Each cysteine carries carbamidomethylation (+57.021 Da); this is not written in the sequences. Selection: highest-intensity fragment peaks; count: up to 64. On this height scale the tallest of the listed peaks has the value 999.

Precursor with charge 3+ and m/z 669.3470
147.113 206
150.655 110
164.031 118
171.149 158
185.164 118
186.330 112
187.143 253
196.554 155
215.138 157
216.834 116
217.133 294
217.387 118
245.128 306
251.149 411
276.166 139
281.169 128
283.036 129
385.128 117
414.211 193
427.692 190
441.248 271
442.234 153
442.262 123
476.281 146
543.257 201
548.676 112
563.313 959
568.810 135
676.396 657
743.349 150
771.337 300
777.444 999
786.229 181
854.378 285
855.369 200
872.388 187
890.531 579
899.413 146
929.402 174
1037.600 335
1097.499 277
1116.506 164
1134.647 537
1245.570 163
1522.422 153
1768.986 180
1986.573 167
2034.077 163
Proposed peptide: IHYENNTPFLTISSITR
Confidence: 0.99
Formula: C90H140N24O28; Theoretical neutral mass: 2005.0269 Da; Error: -3.8 ppm; Protein match: Dolichyl-diphosphooligosaccharide--protein glycosyltransferase subunit 1 (RPN1, A0A671VF76); Protein positions: 213-229; Species: Sparus aurata; Precursor neutral mass: 2005.019 Da
Peak assignments: internal-LT-CO (187.143) | internal-LT (215.138) | internal-PF-CO (217.133) | internal-PF (245.128) | b2 (251.149) | y2 (276.166) | b3 (414.211) | b7-H2O(2+) (427.692) | y4 (476.281) | b4 (543.257) | y5 (563.313) | y6 (676.396) | a6 (743.349) | b6 (771.337) | y7 (777.444) | b7-H2O (854.378) | b7-NH3 (855.369) | b7 (872.388) | y8 (890.531) | y9 (1037.600) | b9 (1116.506) | y10 (1134.647)

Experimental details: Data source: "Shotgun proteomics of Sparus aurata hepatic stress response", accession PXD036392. Sampled organism(s): Sparus aurata. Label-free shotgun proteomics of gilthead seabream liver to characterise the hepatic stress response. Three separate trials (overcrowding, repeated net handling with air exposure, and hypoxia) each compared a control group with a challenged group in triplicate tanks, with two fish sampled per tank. Sample details: material: liver; trial: net handling; time: 45 days. Digestion of the proteins employed trypsin. Acquired on Q Exactive.